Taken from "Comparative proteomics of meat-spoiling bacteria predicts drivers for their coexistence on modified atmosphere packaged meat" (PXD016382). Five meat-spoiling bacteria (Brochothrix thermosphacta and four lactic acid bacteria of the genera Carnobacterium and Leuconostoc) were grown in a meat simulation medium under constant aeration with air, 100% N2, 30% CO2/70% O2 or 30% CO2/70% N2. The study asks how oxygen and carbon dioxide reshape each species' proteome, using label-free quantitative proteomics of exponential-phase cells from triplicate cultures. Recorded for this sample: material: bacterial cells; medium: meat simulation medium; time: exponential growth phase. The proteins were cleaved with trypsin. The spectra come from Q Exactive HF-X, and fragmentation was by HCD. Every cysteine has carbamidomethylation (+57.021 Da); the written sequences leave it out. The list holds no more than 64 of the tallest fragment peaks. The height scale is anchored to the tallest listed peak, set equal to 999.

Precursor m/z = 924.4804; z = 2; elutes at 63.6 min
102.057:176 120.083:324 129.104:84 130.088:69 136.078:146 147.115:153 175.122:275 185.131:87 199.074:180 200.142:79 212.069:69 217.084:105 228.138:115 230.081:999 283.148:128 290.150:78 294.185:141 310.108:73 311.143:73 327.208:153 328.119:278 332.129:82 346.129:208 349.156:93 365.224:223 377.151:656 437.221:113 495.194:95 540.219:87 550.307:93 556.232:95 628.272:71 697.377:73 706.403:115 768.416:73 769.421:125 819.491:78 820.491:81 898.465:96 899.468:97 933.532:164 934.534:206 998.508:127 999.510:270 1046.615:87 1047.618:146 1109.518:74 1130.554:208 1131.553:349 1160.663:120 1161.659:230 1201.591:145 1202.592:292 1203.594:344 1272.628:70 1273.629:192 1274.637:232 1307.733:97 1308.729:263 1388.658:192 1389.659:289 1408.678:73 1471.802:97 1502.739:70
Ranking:
- VINIADIDFLQDMANR: probable, 90%
Formula: C80H130N22O26S
Mass error: +11.6 ppm
From protein: Phage portal protein (CNY62_02475, A0A291BW59)
Residues: 16-31
Order taken from the database: V1-N3, A5-I7, D8-N15
Explained peaks: 120.083 = imm. F | 175.122 = y1 | 327.208 = b3 | 1109.518 = y9 | 1408.678 = y12